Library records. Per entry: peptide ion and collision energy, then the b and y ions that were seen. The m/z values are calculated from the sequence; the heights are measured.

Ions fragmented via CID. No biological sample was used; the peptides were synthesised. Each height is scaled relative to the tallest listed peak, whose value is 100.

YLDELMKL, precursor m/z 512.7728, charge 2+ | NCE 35
260.197 15 y2
277.155 25 b2
391.237 11 y3
392.182 9 b3
431.241 1 y7^2+
447.225 17 b7^2+
504.321 24 y4
521.224 3 b4
633.364 9 y5
634.308 10 b5
748.391 100 y6
765.349 24 b6
861.475 6 y7
893.444 17 b7

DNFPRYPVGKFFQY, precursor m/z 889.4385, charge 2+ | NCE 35
310.140 3 y2
377.146 2 b3
444.734 2 y7^2+
457.208 4 y3
587.804 2 b10^2+
604.277 6 y4
630.299 11 b5
652.843 15 y10^2+
661.338 10 b11^2+
701.369 33 y11^2+
732.372 7 y5
734.872 7 b12^2+
774.904 14 y12^2+
789.393 22 y6
793.363 33 b6
798.902 17 b13^2+
831.925 100 y13^2+
985.514 17 y8
989.484 44 b8
1046.505 14 b9
1148.578 6 y9
1174.600 41 b10
1304.679 5 y10
1321.669 23 b11
1401.731 12 y11
1468.737 16 b12

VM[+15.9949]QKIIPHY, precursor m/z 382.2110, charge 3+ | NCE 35
182.081 22 y1
208.600 2 y3^2+
247.111 8 b2
252.136 4 b4^2+
265.142 3 y4^2+
308.678 17 b5^2+
319.140 15 y2
321.684 11 y5^2+
365.220 37 b6^2+
416.193 100 y3
449.761 19 y7^2+
482.276 41 b8^2+
503.265 17 b4
523.279 51 y8^2+
529.277 26 y4
616.349 26 b5
642.361 6 y5
729.433 2 b6

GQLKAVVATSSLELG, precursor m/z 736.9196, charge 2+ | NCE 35
299.171 3 b3
318.166 3 y3
384.242 2 b8^2+
427.266 3 b4
431.250 2 y4
434.766 2 b9^2+
498.303 3 b5
518.282 6 y5
521.798 2 b11^2+
578.340 7 b12^2+
587.838 3 y12^2+
597.372 31 b6
605.314 21 y6
642.862 79 b13^2+
644.380 8 y13^2+
696.440 54 b7
699.404 100 b14^2+
706.362 20 y7
708.409 4 y14^2+
767.477 24 b8
777.399 29 y8
868.525 31 b9
876.467 17 y9
955.557 8 b10
975.536 2 y10
1042.589 6 b11
1046.573 2 y11
1155.673 13 b12
1174.668 2 y12
1284.716 12 b13

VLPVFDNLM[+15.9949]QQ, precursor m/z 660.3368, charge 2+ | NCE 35
213.160 5 b2
275.135 12 y2
310.213 9 b3
409.281 41 b4
422.170 19 y3
535.254 13 y4
556.349 28 b5
649.297 34 y5
671.376 16 b6
764.324 32 y6
785.419 11 b7
898.503 18 b8
911.393 100 y7
1010.461 1 y8
1045.539 39 b9
1107.514 17 y9
1173.597 23 b10

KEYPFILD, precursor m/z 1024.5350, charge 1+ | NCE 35
360.213 1 y3
421.208 5 b3
518.261 3 b4
604.334 43 y5
665.329 8 b5
767.397 31 y6
778.413 71 b6
891.497 100 b7
896.440 2 y7

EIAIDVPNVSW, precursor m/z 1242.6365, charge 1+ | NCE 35
602.293 100 y5
641.350 9 b6
701.362 7 y6
816.389 5 y7
852.446 7 b8
929.473 4 y8
951.515 38 b9
1000.510 4 y9
1038.547 21 b10

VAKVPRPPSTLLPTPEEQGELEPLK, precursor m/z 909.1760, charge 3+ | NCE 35
299.208 3 b3
300.192 1 y5^2+
357.250 10 y3
398.276 16 b4
466.787 2 b9^2+
486.292 3 y4
517.311 2 b10^2+
521.774 1 y9^2+
573.853 8 b11^2+
599.376 5 y5
630.395 99 b12^2+
634.822 70 y11^2+
651.430 4 b6
678.922 3 b13^2+
685.346 4 y12^2+
728.419 2 y6
729.446 35 b14^2+
733.872 100 y13^2+
748.483 3 b7
777.972 3 b15^2+
785.440 9 y7
790.414 19 y14^2+
842.493 6 b16^2+
845.536 12 b8
846.956 10 y15^2+
897.480 14 y16^2+
913.499 2 y8
932.568 2 b9
971.044 1 b18^2+
989.523 2 y18^2+
999.555 2 b19^2+
1033.615 3 b10
1042.542 7 y9
1064.076 6 b20^2+
1116.099 1 y20^2+
1120.618 6 b21^2+
1146.699 14 b11
1164.626 81 y21^2+
1171.584 4 y10
1185.139 24 b22^2+
1214.160 23 y22^2+
1233.666 4 b23^2+
1259.783 63 b12
1268.637 41 y11
1278.208 3 y23^2+
1290.208 8 b24^2+
1369.685 7 y12
1457.884 5 b14
1466.737 53 y13
1579.821 2 y14

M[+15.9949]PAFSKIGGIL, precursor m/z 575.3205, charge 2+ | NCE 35
245.095 56 b2
316.133 40 b3
359.229 4 y4
417.758 4 y8^2+
453.231 11 b9^2+
463.201 35 b4
472.313 7 y5
501.803 18 y10^2+
509.773 91 b10^2+
550.233 9 b5
600.408 16 y6
678.328 7 b6
687.440 67 y7
791.412 7 b7
834.508 100 y8
848.433 4 b8
905.455 64 b9
1002.598 11 y10
1018.539 9 b10

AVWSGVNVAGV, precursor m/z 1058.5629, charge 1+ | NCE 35
459.256 3 y5
501.246 2 b5
558.325 2 y6
600.314 12 b6
615.346 4 y7
702.378 13 y8
714.357 18 b7
813.425 100 b8
884.462 76 b9
888.457 28 y9
941.484 29 b10

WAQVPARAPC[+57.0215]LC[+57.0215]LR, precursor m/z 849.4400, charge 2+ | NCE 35
258.124 7 b2
288.203 7 y2
386.182 80 b3
405.224 7 b7^2+
440.743 13 b8^2+
445.223 7 y7^2+
448.234 13 y3
485.251 20 b4
523.273 7 y8^2+
558.792 7 y9^2+
561.318 13 y4
569.285 10 b10^2+
582.303 3 b5
607.318 23 y10^2+
625.827 13 b11^2+
656.852 30 y11^2+
705.842 10 b12^2+
720.882 27 y12^2+
721.348 27 y5
756.400 33 y13^2+
762.384 10 b13^2+
809.442 70 b7
818.401 100 y6
880.479 27 b8
889.438 73 y7
977.532 7 b9
1116.577 3 y9
1137.562 10 b10
1213.629 10 y10
1250.646 17 b11
1312.698 7 y11
1410.677 3 b12
1523.761 43 b13

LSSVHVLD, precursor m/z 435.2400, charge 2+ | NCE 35
134.045 12 y1
201.123 37 b2
247.129 11 y2
288.155 1 b3
312.179 5 b6^2+
335.182 6 y6^2+
346.197 6 y3
368.721 55 b7^2+
378.698 6 y7^2+
387.224 1 b4
483.256 11 y4
524.283 8 b5
582.325 6 y5
623.351 26 b6
669.357 100 y6
736.435 45 b7
756.389 33 y7